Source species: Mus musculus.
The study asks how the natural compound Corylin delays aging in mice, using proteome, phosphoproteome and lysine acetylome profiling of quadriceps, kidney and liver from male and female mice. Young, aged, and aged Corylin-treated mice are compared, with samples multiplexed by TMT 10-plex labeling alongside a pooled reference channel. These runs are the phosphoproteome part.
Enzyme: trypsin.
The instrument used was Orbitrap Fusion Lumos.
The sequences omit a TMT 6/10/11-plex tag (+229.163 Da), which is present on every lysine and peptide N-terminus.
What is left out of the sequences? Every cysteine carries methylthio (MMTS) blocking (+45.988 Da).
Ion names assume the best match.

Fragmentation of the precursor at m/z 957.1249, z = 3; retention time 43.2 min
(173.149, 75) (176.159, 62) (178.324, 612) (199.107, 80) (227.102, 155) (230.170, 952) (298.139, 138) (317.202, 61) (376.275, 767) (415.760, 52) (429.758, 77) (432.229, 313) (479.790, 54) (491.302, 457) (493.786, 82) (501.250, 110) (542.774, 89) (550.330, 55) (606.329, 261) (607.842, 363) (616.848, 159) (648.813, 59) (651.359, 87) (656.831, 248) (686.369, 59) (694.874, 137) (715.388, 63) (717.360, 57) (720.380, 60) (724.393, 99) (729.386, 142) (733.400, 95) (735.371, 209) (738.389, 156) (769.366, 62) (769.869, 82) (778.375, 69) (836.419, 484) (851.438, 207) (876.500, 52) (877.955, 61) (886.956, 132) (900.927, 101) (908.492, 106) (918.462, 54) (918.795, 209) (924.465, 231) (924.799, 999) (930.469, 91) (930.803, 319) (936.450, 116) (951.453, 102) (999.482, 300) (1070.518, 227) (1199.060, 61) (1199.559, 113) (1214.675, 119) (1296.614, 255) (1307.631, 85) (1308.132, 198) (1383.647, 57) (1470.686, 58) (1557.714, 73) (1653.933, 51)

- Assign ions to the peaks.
  376.28 -> y(1) +K, 491.30 -> y(2) +D, 606.33 -> y(3) +D, 735.37 -> y(4) +E, 836.42 -> y(5) +T, 999.48 -> y(6) +Y, 1070.52 -> y(7) +A, 1199.56 -> y(8) +E, 1296.61 -> y(9) +P, 648.81 -> y(9)(2+), 1383.65 -> y(10) +S, 1470.69 -> y(11) +S, 1557.71 -> y(12) +S, 317.20 -> b(1) +S, 432.23 -> b(2) +D, 542.77 -> b(6)(2+), 656.83 -> b(8)(2+) +LD, 717.36 -> y(4)-H2O, 501.25 -> b(3)-H3PO4, 429.76 -> b(4)-H3PO4(2+), 493.79 -> b(6)-H3PO4(2+), 550.33 -> b(7)-H3PO4(2+), 1214.68 -> b(8)-H3PO4, 607.84 -> b(8)-H3PO4(2+), 651.36 -> b(9)-H3PO4(2+), 694.87 -> b(10)-H3PO4(2+), 738.39 -> b(11)-H3PO4(2+), 778.38 -> b(11)-H2O(2+), 851.44 -> b(13)-H3PO4(2+), 886.96 -> b(14)-H3PO4(2+), 924.47 -> p-H3PO4(3+), 951.45 -> p-NH3(3+), 199.11 -> internal PE-CO, 227.10 -> internal PE, 298.14 -> internal PEA, 230.17 -> intact tag

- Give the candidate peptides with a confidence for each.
  SDS[Phospho]KGALDSSSPEAYTEDDK, 98%

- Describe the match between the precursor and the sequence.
  The m/z should be 957.1247 in theory, so the error is +0.2 ppm.

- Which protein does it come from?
  Transmembrane protein 233 (Tmem233, D3Z1U7), residues 8 to 27.

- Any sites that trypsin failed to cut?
  n = 1; after K4.